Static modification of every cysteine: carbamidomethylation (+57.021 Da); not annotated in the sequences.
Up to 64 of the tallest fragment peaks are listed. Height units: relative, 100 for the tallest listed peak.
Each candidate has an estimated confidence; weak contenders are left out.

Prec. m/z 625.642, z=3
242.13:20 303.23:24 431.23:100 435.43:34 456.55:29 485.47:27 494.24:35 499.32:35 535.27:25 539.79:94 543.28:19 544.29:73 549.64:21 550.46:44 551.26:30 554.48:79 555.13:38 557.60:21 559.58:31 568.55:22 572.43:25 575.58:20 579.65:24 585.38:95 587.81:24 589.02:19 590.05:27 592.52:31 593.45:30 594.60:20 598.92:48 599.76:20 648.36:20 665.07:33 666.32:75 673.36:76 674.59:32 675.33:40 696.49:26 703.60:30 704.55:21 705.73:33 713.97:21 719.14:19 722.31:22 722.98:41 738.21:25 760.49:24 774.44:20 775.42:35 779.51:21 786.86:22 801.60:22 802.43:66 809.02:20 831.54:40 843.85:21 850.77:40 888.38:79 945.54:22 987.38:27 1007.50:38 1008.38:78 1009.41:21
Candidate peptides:
  KLSDDN(deam)TIGQEEIQQR, probability 90%
Modified residues: deamidation on N6 | Chemical formula: C76H127N23O32 | Theoretical neutral mass: 1873.9017 Da | Share of listed intensity explained: 33% | Cleavages seen: 10 of 15 | Measured neutral mass: 1873.904 Da | Residues whose order the peaks leave open: K1-L2, S3-T7
Fragment assignments:
- b2+, 242.13
- y2+, 303.23
- y3+, 431.23
- y8++, 494.24
- y4+, 544.29
- b12++, 666.32
- y5+, 673.36
- b13-H2O++, 713.97
- b13++, 722.98
- b7+, 775.42
- b14++, 786.86
- y6+, 802.43
- b15++, 850.77
- b8+, 888.38
- b9+, 945.54
- y8+, 987.38

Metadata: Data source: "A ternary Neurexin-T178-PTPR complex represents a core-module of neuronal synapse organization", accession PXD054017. The study's record names Mus musculus and Rattus norvegicus. Recorded for this sample: material: brain membrane fraction; treatment: control IgG affinity purification; method: Orbitrap Elite, CID top10. Protein cleavage by trypsin. For these spectra the fragmentation method was CID. Low-resolution MS/MS; allow 0.5 m/z on fragment masses.